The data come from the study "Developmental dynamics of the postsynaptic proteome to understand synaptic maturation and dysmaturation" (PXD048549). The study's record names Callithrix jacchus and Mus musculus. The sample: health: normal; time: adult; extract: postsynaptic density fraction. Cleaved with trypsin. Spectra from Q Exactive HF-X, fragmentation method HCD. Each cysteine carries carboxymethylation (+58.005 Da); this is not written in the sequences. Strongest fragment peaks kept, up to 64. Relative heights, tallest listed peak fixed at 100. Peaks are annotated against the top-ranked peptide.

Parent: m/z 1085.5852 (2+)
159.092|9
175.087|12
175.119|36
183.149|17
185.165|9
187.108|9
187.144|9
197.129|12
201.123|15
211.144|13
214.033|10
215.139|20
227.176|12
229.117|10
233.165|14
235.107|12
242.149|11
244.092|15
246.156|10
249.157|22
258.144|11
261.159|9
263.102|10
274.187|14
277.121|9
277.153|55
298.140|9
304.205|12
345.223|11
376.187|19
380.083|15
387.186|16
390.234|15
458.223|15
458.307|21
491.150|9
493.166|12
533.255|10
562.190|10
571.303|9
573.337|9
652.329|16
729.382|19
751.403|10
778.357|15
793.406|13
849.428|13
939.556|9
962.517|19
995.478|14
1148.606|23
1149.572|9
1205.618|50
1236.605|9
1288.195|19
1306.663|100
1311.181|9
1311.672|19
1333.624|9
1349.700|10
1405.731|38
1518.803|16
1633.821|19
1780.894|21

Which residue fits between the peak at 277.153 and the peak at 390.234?
The observed gap, 113.081, agrees with the residue mass of leucine or isoleucine (L/I), 113.084.

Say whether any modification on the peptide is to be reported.
Negative.

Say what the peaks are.
175.119 y1+, 201.123 int(VT), 227.176 int(LI), 229.117 int(DL), 233.165 int(IF-CO), 235.107 int(FD-CO), 244.092 int(GGE), 246.156 y2+, 249.157 a2+, 258.144 int(VTG), 261.159 int(IF), 263.102 int(FD), 277.153 b2+, 345.223 y3+, 376.187 int(IFD), 390.234 b3+, 458.307 y4+, 573.337 y5+, 652.329 b5+, 751.403 y14-NH3++, 962.517 y8+, 1148.606 y10+, 1205.618 y11+, 1306.663 y12+, 1405.731 y13+, 1518.803 y14+, 1633.821 y15+, 1780.894 y16+

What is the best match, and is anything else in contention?
YLIFDLVTGGELFEDIVAR (prob. 90%)

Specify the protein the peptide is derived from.
Calcium/calmodulin-dependent protein kinase type II subunit alpha (Camk2a, P11798, Mus musculus), residues 86 to 104; it is shared, with other genes numbering 1.